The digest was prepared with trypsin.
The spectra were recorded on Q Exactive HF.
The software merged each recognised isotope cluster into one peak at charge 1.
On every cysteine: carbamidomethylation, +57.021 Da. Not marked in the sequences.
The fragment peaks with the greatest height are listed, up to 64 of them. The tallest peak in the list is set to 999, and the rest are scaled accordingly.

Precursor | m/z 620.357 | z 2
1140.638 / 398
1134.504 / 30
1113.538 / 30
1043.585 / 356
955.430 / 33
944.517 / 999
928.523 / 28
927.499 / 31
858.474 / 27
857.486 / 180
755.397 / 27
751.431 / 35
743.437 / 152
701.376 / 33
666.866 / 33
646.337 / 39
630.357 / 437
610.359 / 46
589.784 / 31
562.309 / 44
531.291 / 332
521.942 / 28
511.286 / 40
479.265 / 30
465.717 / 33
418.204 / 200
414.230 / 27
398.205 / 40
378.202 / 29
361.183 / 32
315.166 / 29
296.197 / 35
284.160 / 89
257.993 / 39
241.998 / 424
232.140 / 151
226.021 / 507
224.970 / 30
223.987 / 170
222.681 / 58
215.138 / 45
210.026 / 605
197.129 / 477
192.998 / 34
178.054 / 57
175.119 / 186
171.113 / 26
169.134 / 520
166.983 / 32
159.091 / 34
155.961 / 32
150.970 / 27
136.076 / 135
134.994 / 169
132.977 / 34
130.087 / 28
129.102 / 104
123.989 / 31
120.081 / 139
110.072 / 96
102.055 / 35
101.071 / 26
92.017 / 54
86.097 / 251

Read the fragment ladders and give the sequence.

The 2+ precursor at m/z 620.357 corresponds to a neutral mass of 1238.699 Da.

y series from the C-terminal end, starting value H2O + H+ (19.018):
y1 175.119: +156.101 = R
y2 232.140: +57.021 = G
y3 361.183: +129.043 = E
y4 418.204: +57.021 = G
y5 531.291: +113.087 = L/I
y6 630.357: +99.066 = V
y7 743.437: +113.080 = L/I
y8 857.486: +114.049 = N
y9 944.517: +87.031 = S
y10 1043.585: +99.068 = V
y11 1140.638: +97.053 = P
Between the last y ion and the whole peptide (MH+): 99.07 = V

Take a proton (1.007) as the start and read the b series from the N-terminus:
b2 197.129: +196.122 = a gap consistent with P + V
b3 296.197: +99.068 = V
b ion 610.359: +314.162 = a gap consistent with K + W

matched_peptide = VPVSNLVLGEGR; calculated_mass = 1238.698 Da. Telling L from I takes more than these masses.

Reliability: 99%
Fragment assignments: imm. L/I at 86.097; imm. E at 102.055; a2 at 169.134; int LG at 171.113; y1 at 175.119; b2 at 197.129; y2 at 232.140; int PVS at 284.160; b3 at 296.197; int SNL at 315.166; y3 at 361.183; int PVSN at 398.205; y4 at 418.204; b5-H2O at 479.265; int PVSNL at 511.286; y5 at 531.291; y11-NH3++ at 562.309; b6 at 610.359; y6 at 630.357; y7 at 743.437; y8 at 857.486; y9 at 944.517; y10 at 1043.585; y11 at 1140.638